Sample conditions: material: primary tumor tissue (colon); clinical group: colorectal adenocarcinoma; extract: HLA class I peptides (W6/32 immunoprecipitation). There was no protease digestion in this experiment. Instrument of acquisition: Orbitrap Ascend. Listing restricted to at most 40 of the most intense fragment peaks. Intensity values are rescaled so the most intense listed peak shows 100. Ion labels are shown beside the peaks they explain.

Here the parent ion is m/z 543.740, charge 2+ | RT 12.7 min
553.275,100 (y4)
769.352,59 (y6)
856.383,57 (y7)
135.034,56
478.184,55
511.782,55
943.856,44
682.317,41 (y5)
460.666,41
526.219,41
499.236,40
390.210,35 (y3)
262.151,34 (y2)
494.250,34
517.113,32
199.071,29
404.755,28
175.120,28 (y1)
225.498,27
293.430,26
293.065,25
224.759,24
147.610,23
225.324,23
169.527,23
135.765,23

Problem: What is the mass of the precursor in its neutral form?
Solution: M = (m/z − 1.00728) × 2 = 1085.465 Da.

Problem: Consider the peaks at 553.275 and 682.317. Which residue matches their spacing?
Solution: They sit 129.042 apart, and that matches glutamate (E) (residue mass 129.043).

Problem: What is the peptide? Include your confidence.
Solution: ETSSEYQSR
Probability: 99%
Not ruled out: none found

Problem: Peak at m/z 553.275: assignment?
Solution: Identity of m/z 553.275: y4 - the last 4 residues (YQSR), charge 1+.

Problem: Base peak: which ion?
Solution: At m/z 553.275 the ion is y4, which denotes the last 4 residues (YQSR), charge 1+.

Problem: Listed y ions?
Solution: y1, y2, y3, y4, y5, y6 and y7.